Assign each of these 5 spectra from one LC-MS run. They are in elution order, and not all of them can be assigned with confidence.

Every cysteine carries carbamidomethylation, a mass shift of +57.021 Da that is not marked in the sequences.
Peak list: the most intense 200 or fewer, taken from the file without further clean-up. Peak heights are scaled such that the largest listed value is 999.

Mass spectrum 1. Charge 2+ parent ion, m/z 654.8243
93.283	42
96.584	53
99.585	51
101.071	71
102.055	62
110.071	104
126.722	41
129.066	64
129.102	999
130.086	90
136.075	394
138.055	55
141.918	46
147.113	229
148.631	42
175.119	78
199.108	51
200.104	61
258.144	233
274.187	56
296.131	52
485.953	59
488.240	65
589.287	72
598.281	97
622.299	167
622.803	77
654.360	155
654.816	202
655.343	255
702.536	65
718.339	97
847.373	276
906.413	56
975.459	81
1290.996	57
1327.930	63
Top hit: IGYKEEADQQK
Reliability: 0.98
Modified residues: none; Chemical formula: C56H89N15O21; Bond coverage: 7 of 10
Annotated peaks:
  129.102 y1-H2O
  136.075 imm(Y)
  847.373 y7
  258.144 y2-NH3
  147.113 y1
  598.281 y10++
  718.339 y6
  130.086 y1-NH3
  975.459 y8
  589.287 y5
  101.071 imm(Q)
  488.240 y8++
  102.055 imm(E)
  906.413 b8

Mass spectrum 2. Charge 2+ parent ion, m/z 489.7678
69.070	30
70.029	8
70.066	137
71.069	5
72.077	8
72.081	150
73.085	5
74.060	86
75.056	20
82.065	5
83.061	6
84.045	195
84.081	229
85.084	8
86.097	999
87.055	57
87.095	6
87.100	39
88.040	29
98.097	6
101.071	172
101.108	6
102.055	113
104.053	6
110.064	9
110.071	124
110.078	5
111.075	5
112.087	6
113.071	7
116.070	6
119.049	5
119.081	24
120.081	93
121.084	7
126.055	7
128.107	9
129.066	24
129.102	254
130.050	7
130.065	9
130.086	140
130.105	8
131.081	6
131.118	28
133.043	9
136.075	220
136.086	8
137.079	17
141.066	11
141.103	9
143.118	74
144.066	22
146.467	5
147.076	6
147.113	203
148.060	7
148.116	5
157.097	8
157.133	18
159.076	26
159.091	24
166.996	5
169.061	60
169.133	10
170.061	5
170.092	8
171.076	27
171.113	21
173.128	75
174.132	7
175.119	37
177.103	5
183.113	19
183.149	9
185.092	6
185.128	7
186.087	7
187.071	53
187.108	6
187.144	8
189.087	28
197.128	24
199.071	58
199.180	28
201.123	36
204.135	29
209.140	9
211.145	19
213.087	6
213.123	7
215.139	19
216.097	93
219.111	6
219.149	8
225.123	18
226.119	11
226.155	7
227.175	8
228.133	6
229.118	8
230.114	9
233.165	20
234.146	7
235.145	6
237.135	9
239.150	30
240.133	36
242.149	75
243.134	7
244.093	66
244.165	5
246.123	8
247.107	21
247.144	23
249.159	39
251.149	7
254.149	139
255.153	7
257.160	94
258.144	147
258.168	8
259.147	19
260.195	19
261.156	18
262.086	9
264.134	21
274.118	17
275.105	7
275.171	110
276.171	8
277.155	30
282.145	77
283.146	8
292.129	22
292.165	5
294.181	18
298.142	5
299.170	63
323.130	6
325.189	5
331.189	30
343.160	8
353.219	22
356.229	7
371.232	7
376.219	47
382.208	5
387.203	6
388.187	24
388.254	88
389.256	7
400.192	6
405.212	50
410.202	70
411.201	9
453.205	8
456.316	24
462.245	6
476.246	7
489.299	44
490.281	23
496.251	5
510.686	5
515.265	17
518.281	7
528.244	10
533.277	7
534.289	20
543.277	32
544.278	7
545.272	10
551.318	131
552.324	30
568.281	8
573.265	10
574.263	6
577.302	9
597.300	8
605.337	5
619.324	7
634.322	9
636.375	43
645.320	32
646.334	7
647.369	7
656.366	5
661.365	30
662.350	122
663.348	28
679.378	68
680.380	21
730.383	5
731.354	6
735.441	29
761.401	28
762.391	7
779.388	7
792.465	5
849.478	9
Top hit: EGIQYLQK
Reliability: 0.98
Modified residues: none; Chemical formula: C44H71N11O14; Bond coverage: 7 of 7
Annotated peaks:
  86.097 imm(L/I)
  129.102 y1-H2O
  84.081 imm(K-NH3)
  136.075 imm(Y)
  147.113 y1
  84.045 imm(E-H2O)
  101.071 imm(Q)
  258.144 y2-NH3
  130.086 y1-NH3
  551.318 y4
  662.350 y5-NH3
  102.055 a1
  275.171 y2
  257.160 y2-H2O
  388.254 y3
  282.145 b3-H2O
  242.149 internal-IQ
  143.118 internal-GI-CO
  410.202 b4-H2O
  679.378 y5
  299.170 internal-GIQ
  169.061 b2-H2O
  187.071 b2
  405.212 internal-IQY
  249.159 internal-YL-CO
  87.100 imm(L/I) iso1
  277.155 internal-YL
  552.324 y4 iso1
  663.348 y5-NH3 iso1
  159.076 a2
  292.129 internal-QY
  171.113 internal-GI
  680.380 y5 iso1
  264.134 internal-QY-CO
  534.289 y4-NH3
  259.147 y2-NH3 iso1
  137.079 imm(Y) iso1
  573.265 b5-H2O
  849.478 y7
  283.146 b3-H2O iso1
  85.084 imm(K-NH3) iso1
  276.171 y2 iso1
  371.232 y3-NH3
  389.256 y3 iso1
  101.108 imm(K)
  792.465 y6
  148.116 y1 iso1

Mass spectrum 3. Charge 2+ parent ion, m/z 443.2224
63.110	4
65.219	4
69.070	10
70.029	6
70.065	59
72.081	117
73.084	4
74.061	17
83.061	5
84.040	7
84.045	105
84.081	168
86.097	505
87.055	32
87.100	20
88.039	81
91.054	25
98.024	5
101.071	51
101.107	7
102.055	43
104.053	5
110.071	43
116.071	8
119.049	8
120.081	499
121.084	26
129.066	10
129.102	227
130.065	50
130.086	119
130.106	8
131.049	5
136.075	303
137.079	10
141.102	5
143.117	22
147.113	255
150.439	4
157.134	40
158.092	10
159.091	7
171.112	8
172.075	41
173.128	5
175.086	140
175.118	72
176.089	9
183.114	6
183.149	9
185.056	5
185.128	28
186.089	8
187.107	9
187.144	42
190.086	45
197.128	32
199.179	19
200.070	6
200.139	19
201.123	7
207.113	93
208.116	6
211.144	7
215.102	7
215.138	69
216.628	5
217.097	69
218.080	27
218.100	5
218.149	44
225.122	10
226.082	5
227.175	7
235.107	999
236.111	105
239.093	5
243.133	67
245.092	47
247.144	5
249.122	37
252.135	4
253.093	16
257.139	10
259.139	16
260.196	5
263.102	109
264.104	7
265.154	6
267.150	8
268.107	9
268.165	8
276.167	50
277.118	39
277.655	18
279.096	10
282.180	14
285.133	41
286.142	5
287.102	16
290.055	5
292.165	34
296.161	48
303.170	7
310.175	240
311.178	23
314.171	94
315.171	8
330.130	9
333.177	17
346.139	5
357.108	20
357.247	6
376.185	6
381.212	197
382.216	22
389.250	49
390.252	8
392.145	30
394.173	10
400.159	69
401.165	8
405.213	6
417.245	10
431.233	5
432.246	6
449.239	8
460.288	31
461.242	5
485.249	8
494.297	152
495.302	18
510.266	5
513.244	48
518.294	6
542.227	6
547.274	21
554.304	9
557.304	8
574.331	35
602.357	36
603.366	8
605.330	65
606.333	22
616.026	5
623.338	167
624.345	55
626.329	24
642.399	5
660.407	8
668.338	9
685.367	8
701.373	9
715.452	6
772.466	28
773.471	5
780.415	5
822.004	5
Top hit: unknown

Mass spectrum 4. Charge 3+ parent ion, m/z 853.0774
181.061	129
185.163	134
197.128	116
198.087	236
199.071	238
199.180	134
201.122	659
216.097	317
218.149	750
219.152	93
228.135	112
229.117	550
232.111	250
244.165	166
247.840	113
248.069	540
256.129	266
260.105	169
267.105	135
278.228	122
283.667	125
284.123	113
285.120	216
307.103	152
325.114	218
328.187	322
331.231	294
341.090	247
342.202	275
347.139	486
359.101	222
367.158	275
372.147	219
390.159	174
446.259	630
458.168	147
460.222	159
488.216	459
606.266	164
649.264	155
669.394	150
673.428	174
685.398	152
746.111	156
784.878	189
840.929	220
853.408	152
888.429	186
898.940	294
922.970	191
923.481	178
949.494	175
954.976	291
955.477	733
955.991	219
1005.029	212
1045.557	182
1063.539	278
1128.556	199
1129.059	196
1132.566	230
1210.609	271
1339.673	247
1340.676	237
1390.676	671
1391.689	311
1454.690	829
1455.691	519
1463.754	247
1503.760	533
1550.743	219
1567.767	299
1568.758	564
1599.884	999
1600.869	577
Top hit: no confident match

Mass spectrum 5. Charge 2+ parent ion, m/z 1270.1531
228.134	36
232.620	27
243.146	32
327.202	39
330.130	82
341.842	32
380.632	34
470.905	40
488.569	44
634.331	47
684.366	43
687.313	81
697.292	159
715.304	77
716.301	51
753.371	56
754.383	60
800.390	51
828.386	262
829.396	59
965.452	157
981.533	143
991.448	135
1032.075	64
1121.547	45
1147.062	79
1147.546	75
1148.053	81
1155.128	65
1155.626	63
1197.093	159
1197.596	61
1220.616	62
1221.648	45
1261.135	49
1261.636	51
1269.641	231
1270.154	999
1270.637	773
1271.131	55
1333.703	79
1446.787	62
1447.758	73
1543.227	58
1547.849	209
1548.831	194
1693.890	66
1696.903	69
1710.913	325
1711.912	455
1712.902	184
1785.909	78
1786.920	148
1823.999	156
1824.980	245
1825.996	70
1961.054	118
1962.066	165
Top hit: unknown

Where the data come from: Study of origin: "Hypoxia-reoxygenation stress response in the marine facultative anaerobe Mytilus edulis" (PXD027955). This sample is of Mytilus edulis origin. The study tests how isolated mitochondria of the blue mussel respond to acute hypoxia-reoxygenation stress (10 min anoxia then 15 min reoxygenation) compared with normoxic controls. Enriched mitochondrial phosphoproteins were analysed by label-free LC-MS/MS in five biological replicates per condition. Experimental condition: material: digestive gland mitochondria; extract: phosphoprotein enrichment; treatment: hypoxia-reoxygenation (10 min anoxia, 15 min reoxygenation). Protease used: trypsin. These spectra were measured on Q Exactive.